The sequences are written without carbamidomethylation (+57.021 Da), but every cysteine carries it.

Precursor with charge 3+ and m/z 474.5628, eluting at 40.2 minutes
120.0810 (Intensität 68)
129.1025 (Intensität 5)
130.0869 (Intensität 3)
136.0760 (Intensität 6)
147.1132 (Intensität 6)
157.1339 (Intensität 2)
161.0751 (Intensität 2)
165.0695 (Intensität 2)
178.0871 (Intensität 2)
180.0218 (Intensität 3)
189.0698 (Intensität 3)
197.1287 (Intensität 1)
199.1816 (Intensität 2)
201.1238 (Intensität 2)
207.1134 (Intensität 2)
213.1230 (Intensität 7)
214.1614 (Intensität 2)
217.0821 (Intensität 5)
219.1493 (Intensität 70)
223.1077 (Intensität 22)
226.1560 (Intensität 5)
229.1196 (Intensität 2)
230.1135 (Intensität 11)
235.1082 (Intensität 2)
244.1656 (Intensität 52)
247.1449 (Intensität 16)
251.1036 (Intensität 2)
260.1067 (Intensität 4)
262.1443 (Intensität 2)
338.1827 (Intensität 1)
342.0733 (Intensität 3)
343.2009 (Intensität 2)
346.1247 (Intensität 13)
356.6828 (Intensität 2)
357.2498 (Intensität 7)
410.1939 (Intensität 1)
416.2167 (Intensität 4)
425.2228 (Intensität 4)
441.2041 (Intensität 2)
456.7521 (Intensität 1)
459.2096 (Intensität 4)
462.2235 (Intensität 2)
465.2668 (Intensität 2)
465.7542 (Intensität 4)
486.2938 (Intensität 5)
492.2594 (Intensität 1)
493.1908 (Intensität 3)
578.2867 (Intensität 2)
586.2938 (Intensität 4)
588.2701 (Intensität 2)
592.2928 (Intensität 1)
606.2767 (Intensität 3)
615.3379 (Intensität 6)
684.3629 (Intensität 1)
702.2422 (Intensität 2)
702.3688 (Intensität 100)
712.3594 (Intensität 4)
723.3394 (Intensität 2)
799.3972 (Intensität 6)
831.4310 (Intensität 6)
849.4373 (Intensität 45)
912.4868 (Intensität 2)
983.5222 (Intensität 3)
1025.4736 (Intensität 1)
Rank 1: SYGMAISHIEADK [0.90]
Modifications: none; Elemental formula: C61H96N16O21S; Monoisotopic mass: 1420.6657 Da; Precursor mass error: +0.6 ppm; Share of listed intensity explained: 12%; Bond coverage: 8 of 12; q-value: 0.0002
Explained peaks: 129.1025 [y1-H2O+], 130.0869 [y1-NH3+], 136.0760 [immonium Y], 147.1132 [y1+], 223.1077 [a2+], 251.1036 [b2+], 262.1443 [y2+], 356.6828 [y6++], 462.2235 [y4+], 492.2594 [y9++], 586.2938 [y11++], 712.3594 [y6+], 799.3972 [y7+], 912.4868 [y8+], 983.5222 [y9+]

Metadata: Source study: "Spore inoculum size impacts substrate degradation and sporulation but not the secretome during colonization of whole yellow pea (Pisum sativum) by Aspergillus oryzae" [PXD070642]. The study covers Lathyrus oleraceus and Aspergillus oryzae RIB40. Sample conditions: material: aqueous extract of colonized pea; time: 7 days; medium: whole yellow pea (solid-state fermentation). Protein cleavage by trypsin. Instrument of acquisition: Orbitrap Exploris 480.